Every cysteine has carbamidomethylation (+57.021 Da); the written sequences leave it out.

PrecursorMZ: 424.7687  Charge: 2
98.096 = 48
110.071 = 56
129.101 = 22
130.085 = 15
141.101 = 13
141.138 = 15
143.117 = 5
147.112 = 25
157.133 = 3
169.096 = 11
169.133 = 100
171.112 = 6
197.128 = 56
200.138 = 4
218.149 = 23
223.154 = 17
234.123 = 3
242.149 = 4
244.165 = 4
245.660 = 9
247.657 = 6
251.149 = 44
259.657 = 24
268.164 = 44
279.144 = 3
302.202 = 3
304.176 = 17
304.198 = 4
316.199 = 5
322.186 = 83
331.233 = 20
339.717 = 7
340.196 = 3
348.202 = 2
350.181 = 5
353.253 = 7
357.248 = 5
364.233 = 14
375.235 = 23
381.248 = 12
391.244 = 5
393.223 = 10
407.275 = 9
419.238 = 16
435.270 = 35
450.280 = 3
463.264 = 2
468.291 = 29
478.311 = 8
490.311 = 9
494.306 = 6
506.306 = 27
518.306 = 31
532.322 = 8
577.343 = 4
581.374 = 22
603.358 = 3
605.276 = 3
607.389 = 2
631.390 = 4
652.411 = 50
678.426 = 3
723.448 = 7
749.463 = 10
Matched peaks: none
Rank 1: unassigned

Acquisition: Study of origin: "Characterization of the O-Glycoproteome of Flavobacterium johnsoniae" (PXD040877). Taxonomy: Flavobacterium johnsoniae UW101. The sample: strain: UW101; material: soluble fraction; extract: SDS-PAGE gel bands, trypsin digest. Proteins were proteolysed with trypsin. Measured on Orbitrap Fusion Lumos.